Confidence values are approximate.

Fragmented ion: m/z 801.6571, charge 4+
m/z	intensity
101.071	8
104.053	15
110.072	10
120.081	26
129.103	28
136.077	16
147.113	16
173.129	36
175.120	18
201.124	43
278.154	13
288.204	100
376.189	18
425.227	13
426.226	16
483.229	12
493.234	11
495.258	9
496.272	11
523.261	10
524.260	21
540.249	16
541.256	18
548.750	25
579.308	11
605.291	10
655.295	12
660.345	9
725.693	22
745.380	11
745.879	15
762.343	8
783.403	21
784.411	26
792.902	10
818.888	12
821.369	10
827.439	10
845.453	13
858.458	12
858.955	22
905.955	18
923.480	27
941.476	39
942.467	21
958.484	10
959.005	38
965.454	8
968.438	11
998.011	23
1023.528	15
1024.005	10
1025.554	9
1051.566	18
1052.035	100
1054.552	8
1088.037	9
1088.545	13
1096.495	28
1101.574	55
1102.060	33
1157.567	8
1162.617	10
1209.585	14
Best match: MPTRYGDFQIIAYENELHDETHIALVK (prob. 90%)
Monoisotopic mass: 3202.5757 Da | Precursor error: +7.3 ppm | Share of listed intensity explained: 26% | Source protein: Riboflavin biosynthesis protein RibBA (ribAB, Q72CT4) | Measured neutral mass: 3202.599 Da
Interpreted peaks: [(101.07, "immonium Q"), (104.05, "immonium M"), (110.07, "immonium H"), (120.08, "immonium F"), (129.10, "y(1)-H2O+"), (136.08, "immonium Y"), (147.11, "y(1)+"), (548.75, "b(9)++"), (605.29, "b(10)++"), (821.37, "b(7)+"), (905.96, "y(15)++"), (941.48, "y(16)++"), (968.44, "b(8)+"), (998.01, "y(17)++"), (1025.55, "y(9)+"), (1054.55, "y(18)++"), (1096.50, "b(9)+"), (1162.62, "y(10)+"), (1209.59, "b(10)+")]

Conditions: The study's record names Nitratidesulfovibrio vulgaris str. Hildenborough and Methanococcus maripaludis S2. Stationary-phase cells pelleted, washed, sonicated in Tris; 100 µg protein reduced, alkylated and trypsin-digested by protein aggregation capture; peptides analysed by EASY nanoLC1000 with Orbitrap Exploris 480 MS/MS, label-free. The sample: material: whole cells; medium: CCMA medium, anaerobic, 37 °C; time: stationary phase. Digest: trypsin. Acquisition details: instrument Orbitrap Exploris 480, fragmentation HCD.